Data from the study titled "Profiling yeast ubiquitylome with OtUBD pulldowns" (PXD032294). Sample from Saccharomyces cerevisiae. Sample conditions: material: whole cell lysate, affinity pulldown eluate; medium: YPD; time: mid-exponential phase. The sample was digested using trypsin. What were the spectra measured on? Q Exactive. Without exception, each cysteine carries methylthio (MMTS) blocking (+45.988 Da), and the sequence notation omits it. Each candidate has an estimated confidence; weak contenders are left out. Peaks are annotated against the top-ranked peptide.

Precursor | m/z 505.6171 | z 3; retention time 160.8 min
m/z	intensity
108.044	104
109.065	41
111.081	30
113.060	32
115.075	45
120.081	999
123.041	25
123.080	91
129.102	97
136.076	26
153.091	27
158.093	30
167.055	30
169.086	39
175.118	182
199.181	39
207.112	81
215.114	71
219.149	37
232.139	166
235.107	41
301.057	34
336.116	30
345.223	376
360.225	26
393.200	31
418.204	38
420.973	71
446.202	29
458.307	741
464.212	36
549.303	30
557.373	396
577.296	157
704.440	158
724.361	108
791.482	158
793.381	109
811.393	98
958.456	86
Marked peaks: 175.118 = y1 | 232.139 = y2 | 345.223 = y3 | 458.307 = y4 | 557.373 = y5 | 704.440 = y6 | 791.482 = y7 | 464.212 = b4 | 577.296 = b5 | 724.361 = b6 | 811.393 = b7 | 958.456 = b8 | 158.093 = y1-NH3 | 215.114 = y2-NH3 | 446.202 = b4-H2O | 793.381 = b7-H2O | 549.303 = a5 | 207.112 = internal FS-CO | 235.107 = internal FS | 336.116 = internal YGD | 360.225 = internal FVL | 120.081 = imm. F | 136.076 = imm. Y
Best candidate: KYGDIFSFVLLGR [99%]
Calculated mass: 1513.8293 Da | Precursor error: +0.1 ppm | Explained intensity: 84% | Bonds covered: 9 of 12 | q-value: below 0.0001 | Species: Saccharomyces cerevisiae | Precursor neutral mass: 1513.829 Da | Order not fixed by the main ion series: K1-D4